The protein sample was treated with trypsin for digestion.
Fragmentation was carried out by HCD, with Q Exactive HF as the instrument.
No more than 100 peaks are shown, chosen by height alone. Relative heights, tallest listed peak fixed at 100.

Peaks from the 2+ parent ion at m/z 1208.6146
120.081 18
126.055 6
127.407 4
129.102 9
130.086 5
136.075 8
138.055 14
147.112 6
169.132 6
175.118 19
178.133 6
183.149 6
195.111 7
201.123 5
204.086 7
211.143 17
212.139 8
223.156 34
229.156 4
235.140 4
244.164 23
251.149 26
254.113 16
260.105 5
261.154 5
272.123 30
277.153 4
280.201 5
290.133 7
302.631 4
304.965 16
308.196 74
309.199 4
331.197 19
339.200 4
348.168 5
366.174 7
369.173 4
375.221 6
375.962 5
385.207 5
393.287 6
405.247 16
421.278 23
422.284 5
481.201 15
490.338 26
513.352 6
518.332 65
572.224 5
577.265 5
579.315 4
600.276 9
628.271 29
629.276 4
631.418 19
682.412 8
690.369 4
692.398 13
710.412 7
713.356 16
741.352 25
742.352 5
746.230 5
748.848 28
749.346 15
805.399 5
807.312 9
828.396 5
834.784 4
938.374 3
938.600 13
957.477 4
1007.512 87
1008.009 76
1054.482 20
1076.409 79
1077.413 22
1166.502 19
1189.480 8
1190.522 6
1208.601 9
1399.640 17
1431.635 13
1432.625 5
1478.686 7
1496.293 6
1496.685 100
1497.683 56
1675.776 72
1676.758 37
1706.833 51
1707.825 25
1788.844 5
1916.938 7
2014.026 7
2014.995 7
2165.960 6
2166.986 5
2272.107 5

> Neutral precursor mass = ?
2415.215 Da, obtained as 2 × (m/z − 1.00728).

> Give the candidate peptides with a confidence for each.
1. TSTLPPLPLPPLLPGDDDMDSPK	99%

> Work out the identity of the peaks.
y14 at 1496.685; y19^2+ at 1007.512; y10 at 1076.409; y19^2+ isotope at 1008.009; int LPP at 308.196; int PPLPL at 518.332; y14 isotope at 1497.683; y16 at 1706.833; b3-18 at 272.123; y14^2+ at 748.848; y16 isotope at 1707.825; y2 at 244.164; int LPPL at 421.278; y10 isotope at 1077.413; int PLPPLL at 631.418; y3 at 331.197; y13 at 1399.640; int PPLP at 405.247; y14^2+ isotope at 749.346; b7-18 at 692.398; y7 at 807.312; y1-18 at 129.102; a7 at 682.412; y11 at 1189.480; b7 at 710.412; y18 at 1916.938; y14-18 at 1478.686; y19 at 2014.026; b3 at 290.133; y1 at 147.112; int LPPL isotope at 422.284; b4-18 at 385.207; y1-17 at 130.086; y15^2+ at 805.399; y5 at 577.265; b6-18 at 579.315; int LPP isotope at 309.199